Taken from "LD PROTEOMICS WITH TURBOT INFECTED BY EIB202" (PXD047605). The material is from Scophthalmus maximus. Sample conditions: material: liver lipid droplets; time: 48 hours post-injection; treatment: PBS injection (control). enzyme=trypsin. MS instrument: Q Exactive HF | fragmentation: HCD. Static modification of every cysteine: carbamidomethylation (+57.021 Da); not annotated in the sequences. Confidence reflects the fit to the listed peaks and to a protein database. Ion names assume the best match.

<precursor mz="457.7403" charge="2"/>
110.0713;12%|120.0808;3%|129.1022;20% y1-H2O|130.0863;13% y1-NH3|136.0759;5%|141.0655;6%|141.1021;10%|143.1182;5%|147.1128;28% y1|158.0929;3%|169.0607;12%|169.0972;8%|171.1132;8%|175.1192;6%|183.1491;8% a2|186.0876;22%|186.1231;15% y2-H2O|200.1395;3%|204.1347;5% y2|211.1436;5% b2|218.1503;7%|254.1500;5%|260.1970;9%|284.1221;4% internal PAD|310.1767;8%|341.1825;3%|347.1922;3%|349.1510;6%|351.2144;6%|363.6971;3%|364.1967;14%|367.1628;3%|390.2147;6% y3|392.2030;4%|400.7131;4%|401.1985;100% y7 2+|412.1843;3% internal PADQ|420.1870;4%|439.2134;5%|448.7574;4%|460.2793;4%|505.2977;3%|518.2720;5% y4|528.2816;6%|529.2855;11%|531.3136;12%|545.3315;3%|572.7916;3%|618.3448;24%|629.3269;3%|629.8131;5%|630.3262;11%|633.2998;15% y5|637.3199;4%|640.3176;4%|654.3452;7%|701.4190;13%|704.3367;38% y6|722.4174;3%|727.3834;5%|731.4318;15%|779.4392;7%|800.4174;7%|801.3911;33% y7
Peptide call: LPADQWGK
Estimated probability: 99%
Modified residues: none
Error: +0.3 ppm
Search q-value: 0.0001
Precursor neutral mass: 913.466 Da